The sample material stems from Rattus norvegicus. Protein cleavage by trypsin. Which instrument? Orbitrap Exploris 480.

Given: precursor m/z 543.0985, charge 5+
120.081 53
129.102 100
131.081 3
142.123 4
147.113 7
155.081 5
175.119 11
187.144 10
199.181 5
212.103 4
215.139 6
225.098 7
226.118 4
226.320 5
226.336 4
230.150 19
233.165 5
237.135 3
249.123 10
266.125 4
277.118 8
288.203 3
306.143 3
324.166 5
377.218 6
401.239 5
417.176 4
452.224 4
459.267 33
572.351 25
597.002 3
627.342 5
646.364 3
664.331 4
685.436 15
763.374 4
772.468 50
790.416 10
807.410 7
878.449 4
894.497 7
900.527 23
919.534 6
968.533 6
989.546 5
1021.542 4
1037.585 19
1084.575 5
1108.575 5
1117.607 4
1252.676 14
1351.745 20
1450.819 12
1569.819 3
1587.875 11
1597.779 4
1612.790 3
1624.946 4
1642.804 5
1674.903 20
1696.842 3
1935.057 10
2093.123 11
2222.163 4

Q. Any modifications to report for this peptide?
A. No.

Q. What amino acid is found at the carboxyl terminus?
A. Arginine [R].

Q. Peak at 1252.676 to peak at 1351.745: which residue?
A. A difference of 99.069 is observed; it matches valine (V), residue mass 99.068.

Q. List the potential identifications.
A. ITKFESAFLSHVVSQHQSLLGNIR
Reliability: very high
Other candidates: -

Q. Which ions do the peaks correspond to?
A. 120.081: immonium F, 772.468: y7, 459.267: y4, 572.351: y5, 900.527: y8, 1351.745: y12, 230.150: int(TK), 685.436: y6, 1252.676: y11, 1450.819: y13, 1587.875: y14, 2093.123: y19, 175.119: y1, 249.123: int(FE-CO), 187.144: a2, 790.416: y21+++, 1935.057: y17, 277.118: int(FE), 225.098: int(SH), 894.497: y16++, 215.139: b2, 377.218: int(TKF), 324.166: int(SHV), 266.125: int(QH), 452.224: int(VSQH), 2222.163: y20, 237.135: int(HV), 306.143: int(SAF), 288.203: y2

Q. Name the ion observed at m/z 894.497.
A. The signal at m/z 894.497 corresponds to y16++, namely the last 16 residues (LSHVVSQHQSLLGNIR), charge 2+.

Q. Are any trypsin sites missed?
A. Count: 1. Location: after K3.